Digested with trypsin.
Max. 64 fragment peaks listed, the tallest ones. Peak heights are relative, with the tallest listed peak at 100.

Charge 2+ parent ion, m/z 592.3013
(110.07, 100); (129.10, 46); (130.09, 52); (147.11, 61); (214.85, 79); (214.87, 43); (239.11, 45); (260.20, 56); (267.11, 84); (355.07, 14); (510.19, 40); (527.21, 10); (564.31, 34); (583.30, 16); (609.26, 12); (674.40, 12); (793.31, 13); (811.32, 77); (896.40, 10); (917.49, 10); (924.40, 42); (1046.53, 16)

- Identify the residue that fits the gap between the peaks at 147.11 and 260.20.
  A gap of 113.09 fits leucine or isoleucine (L/I), residue mass 113.08.

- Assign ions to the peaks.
  147.11 = y1+; 260.20 = y2+; 674.40 = y6+; 917.49 = y8+; 1046.53 = y9+; 267.11 = b2+; 510.19 = b4+; 609.26 = b5+; 811.32 = b7+; 924.40 = b8+; 129.10 = y1-H2O+; 130.09 = y1-NH3+; 793.31 = b7-H2O+; 239.11 = a2+; 896.40 = a8+; 583.30 = precursor-H2O++; 110.07 = imm H

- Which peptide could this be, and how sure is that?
  HEQDVSDILK - confident, 99%

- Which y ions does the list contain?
  y1, y2, y6, y8 and y9.

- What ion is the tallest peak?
  You are looking at imm H at m/z 110.07, which corresponds to the immonium ion of histidine.